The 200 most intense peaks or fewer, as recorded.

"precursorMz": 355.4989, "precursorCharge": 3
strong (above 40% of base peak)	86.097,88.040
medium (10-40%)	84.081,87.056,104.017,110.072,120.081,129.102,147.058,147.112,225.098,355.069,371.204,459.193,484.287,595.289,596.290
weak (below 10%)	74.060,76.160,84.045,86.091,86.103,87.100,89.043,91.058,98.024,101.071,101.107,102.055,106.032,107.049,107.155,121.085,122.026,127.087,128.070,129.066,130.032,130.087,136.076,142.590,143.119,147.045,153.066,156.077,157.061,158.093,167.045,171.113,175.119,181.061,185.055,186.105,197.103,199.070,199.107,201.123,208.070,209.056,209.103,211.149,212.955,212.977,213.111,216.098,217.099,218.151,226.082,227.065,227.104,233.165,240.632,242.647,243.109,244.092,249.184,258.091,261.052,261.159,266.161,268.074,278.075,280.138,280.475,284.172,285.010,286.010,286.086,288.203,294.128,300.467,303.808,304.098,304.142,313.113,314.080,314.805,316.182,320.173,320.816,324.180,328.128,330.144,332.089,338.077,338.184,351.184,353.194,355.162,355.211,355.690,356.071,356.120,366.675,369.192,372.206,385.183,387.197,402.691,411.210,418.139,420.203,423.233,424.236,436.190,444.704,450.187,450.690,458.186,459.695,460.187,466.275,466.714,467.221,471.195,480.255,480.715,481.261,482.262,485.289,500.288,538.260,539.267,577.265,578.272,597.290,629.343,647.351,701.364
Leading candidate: unassigned
Precursor neutral mass: 1063.475 Da

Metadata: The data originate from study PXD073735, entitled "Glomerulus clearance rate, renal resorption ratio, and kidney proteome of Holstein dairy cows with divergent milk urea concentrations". The sample is from Bos taurus. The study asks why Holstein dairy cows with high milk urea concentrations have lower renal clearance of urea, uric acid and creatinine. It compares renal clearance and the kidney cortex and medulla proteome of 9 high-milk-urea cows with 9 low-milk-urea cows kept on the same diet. Conditions of this sample: strain: German Holstein; material: kidney cortex and medulla; medium: total mixed ration, 15% crude protein. Proteolytic enzyme: trypsin. Acquisition was done on Q Exactive HF.